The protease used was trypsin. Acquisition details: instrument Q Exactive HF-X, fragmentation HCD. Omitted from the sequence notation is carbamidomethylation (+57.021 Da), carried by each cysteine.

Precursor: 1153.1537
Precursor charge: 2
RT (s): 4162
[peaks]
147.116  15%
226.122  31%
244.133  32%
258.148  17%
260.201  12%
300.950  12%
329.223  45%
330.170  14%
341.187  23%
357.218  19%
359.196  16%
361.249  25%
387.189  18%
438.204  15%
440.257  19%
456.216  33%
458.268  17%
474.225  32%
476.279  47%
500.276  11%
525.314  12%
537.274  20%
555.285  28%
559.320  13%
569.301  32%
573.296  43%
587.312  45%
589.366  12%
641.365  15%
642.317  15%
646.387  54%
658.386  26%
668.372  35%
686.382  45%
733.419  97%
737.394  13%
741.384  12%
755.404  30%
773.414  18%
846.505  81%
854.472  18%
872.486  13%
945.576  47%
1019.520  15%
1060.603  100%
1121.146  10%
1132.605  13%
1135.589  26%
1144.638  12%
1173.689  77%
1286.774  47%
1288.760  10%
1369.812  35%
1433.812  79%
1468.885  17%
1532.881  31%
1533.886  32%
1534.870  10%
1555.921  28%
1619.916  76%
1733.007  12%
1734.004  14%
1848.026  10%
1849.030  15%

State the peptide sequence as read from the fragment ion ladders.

Precursor (2+) at m/z 1153.1537: neutral mass 2304.293 Da.

From a start of water plus a proton (19.018), the y ions read from the C-terminal end:
y1 147.116: +128.098 = K
y2 260.201: +113.085 = L/I
y3 361.249: +101.048 = T
y4 476.279: +115.030 = D
y5 589.366: +113.087 = L/I
y6 646.387: +57.021 = G
y7 733.419: +87.032 = S
y8 846.505: +113.086 = L/I
y9 945.576: +99.071 = V
y10 1060.603: +115.027 = D
y11 1173.689: +113.086 = L/I
y12 1286.774: +113.085 = L/I
y13 1433.812: +147.038 = M(+15.99)
y14 1532.881: +99.069 = V
y15 1619.916: +87.035 = S
y16 1733.007: +113.091 = L/I
y17 1848.026: +115.019 = D
From the final y ion to the whole peptide (MH+): 457.27 = a gap that this step does not resolve

b ladder from the N-terminus, baseline proton = 1.007:
b ion 244.133: +243.126 = possibly D + K, or R + S
b ion 357.218: +113.085 = L/I
b ion 458.268: +101.050 = T
b ion 573.296: +115.028 = D
b ion 686.382: +113.086 = L/I
b ion 773.414: +87.032 = S
b ion 872.486: +99.072 = V
b ion 1019.520: +147.034 = M(+15.99)
b ion 1132.605: +113.085 = L/I

So far the sequence reads [243.126]LTDLSVM(ox)LLDVLSGLDTLK, with masses in place of the unread parts. Mass does not tell L from I, so L stands for either.

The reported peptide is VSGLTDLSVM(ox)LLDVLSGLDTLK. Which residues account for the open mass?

VSG accounts for the 243.126 gap (calc. 243.122).
The peptide's calculated mass is 2304.250 Da.

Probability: 0.99
Marked peaks: 147.12 [y1]; 226.12 [b3-H2O]; 244.13 [b3]; 258.15 [int(SGL)]; 260.20 [y2]; 329.22 [a4]; 330.17 [int(LTD)]; 357.22 [b4]; 359.20 [int(SGLT)]; 361.25 [y3]; 440.26 [b5-H2O]; 458.27 [b5]; 476.28 [y4]; 555.29 [b6-H2O]; 573.30 [b6]; 589.37 [y5]; 646.39 [y6]; 658.39 [a7]; 668.37 [b7-H2O]; 686.38 [b7]; 733.42 [y7]; 755.40 [b8-H2O]; 773.41 [b8]; 846.51 [y8]; 854.47 [b9-H2O]; 872.49 [b9]; 945.58 [y9]; 1019.52 [b10]; 1060.60 [y10]; 1121.15 [precursor-CH4SO++]; 1132.61 [b11]; 1144.64 [precursor-NH3++]; 1173.69 [y11]; 1286.77 [y12]; 1369.81 [y13-CH4SO]; 1433.81 [y13]; 1468.89 [y14-CH4SO]; 1532.88 [y14]; 1533.89 [y14 iso1]; 1555.92 [y15-CH4SO]; 1619.92 [y15]; 1733.01 [y16]; 1734.00 [y16 iso1]; 1848.03 [y17]; 1849.03 [y17 iso1]